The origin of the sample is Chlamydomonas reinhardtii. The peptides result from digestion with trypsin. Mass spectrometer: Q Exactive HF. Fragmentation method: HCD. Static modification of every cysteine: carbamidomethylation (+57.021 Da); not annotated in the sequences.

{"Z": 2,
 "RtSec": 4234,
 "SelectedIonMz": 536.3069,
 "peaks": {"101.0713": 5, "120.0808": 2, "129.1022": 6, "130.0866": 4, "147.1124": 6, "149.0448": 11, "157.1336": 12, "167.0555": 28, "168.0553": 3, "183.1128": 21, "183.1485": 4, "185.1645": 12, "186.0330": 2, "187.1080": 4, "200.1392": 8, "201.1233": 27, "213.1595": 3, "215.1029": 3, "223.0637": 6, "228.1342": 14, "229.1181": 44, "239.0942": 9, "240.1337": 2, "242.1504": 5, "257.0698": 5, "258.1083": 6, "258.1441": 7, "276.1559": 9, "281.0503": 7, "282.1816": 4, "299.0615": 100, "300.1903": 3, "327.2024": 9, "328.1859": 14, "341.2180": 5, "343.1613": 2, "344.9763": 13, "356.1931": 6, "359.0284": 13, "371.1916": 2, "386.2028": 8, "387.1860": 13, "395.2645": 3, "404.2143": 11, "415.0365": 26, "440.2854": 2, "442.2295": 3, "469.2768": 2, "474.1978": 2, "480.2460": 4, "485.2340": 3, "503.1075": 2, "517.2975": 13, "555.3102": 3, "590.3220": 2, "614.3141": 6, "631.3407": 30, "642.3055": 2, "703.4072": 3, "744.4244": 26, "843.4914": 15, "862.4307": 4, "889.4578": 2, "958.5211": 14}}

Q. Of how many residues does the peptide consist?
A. Number of residues: 9.

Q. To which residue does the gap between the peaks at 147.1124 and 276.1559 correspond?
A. Gap 129.0435: glutamate (E), residue mass 129.0426.

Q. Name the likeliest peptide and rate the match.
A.
* LDVINLQEK (almost certain, 99%)

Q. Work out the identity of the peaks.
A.
m/z 101.0713: immonium Q
m/z 129.1022: y(1)-18
m/z 130.0866: y(1)-17
m/z 147.1124: y(1)
m/z 201.1233: a(2)
m/z 229.1181: b(2)
m/z 258.1441: y(2)-18
m/z 276.1559: y(2)
m/z 300.1903: a(3)
m/z 327.2024: internal VIN
m/z 328.1859: b(3)
m/z 341.2180: internal INL
m/z 356.1931: internal NLQ
m/z 371.1916: internal LQE
m/z 386.2028: y(3)-18
m/z 387.1860: y(3)-17
m/z 404.2143: y(3)
m/z 440.2854: internal VINL
m/z 442.2295: internal DVIN
m/z 469.2768: internal INLQ
m/z 485.2340: internal NLQE
m/z 517.2975: y(4)
m/z 555.3102: b(5)
m/z 614.3141: y(5)-17
m/z 631.3407: y(5)
m/z 744.4244: y(6)
m/z 843.4914: y(7)
m/z 958.5211: y(8)

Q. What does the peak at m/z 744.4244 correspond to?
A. The ion at m/z 744.4244 is y(6), corresponding to the last 6 residues (INLQEK), charge 1+.

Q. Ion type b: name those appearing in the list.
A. b2, b3 and b5.

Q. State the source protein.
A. 28 kDa inner dynein arm light chain, axonemal (IDA4, Q39604), residues 81 to 89; number of other genes with the same peptide: 1.

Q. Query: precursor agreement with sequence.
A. With a calculated m/z of 536.3059, the error comes to +1.9 ppm.